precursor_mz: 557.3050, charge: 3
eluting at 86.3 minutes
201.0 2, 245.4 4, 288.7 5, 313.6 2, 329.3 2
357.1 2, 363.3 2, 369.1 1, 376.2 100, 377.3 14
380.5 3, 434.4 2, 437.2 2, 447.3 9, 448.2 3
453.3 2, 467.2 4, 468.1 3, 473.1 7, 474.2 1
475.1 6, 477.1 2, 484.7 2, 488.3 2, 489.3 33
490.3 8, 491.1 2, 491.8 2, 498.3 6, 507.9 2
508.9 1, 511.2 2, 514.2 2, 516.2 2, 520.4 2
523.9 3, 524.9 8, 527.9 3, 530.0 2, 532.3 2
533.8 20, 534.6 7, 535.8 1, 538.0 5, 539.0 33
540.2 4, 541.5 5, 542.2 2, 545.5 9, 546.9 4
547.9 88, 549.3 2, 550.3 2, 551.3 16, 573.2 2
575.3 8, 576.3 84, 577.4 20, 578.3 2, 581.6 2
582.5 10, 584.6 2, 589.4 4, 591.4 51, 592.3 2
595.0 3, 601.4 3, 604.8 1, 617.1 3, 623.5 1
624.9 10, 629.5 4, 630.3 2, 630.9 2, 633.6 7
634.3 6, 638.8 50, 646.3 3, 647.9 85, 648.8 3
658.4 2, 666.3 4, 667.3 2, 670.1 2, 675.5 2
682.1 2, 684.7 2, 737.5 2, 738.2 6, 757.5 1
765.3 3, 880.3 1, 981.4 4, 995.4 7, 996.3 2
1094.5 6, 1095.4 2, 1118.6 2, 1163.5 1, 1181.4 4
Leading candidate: GHTGEIGLDDVSLK[TMT6plex]
Estimated confidence: 99%
Modified residues: a TMT 6/10/11-plex tag on K14
Elemental formula: C69[13C]4H121N18[15N]O25
Precursor mass error: +2.8 ppm
Matched intensity: 68%
Bonds covered: 5 of 13
Annotation:
y1: 376.2
y1 isotope: 377.3
y2: 489.3
y2 isotope: 490.3
b10^2: 498.3
b11^2: 547.9
parent-18^3: 551.3
y3: 576.3
y3 isotope: 577.4
b12-18^2: 582.5
b12^2: 591.4
b7-18: 634.3
b13-18^2: 638.8
b13^2: 647.9
b8: 765.3
b10: 995.4
b10 isotope: 996.3
b11: 1094.5
b11 isotope: 1095.4
b12: 1181.4

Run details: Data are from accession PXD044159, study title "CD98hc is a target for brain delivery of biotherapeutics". Organism of origin: Homo sapiens. The digestion used trypsin. The mass spectrometer used was Orbitrap Fusion, with CID as the fragmentation method. The fragment scans are low resolution (about ±0.5 m/z).